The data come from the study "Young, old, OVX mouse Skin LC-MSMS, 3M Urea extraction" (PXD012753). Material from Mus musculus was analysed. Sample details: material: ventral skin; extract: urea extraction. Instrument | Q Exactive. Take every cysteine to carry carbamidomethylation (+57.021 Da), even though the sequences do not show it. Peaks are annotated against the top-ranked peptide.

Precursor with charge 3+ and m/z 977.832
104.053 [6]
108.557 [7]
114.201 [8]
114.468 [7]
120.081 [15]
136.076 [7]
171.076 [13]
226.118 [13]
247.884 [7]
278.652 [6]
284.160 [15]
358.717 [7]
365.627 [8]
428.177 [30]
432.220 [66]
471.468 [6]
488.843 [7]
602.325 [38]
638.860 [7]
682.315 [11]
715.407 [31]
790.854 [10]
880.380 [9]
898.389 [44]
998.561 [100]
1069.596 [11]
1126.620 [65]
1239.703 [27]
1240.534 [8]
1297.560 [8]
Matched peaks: none
Call: unassigned